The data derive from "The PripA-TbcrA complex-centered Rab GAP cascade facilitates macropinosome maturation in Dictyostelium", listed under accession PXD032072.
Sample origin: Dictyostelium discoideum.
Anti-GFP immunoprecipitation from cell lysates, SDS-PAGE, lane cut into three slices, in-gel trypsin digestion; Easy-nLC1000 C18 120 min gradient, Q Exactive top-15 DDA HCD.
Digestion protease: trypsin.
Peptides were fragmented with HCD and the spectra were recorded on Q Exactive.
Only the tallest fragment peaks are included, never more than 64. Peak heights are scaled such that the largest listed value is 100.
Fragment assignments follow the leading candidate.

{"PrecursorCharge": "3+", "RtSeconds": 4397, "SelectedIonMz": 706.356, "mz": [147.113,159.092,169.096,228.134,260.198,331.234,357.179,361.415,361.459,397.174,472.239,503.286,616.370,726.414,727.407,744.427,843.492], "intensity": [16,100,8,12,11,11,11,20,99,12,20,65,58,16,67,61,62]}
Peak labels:
ion	m/z
y1	147.113
immonium W	159.092
internal VQ	228.134
y2	260.198
y3	331.234
internal LGDA	357.179
b5	472.239
y5	503.286
y6	616.370
y7-H2O	726.414
y7-NH3	727.407
y7	744.427
y8	843.492
Best candidate: VDLSGIESDDGWVQLGDALK
Estimated confidence: very likely
Also possible: none in contention
Monoisotopic mass: 2116.0324 Da; Share of listed intensity explained: 79%; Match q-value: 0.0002; Species: Dictyostelium discoideum; Residues the ladder does not order: V1-G5, I6-W12, G16-D17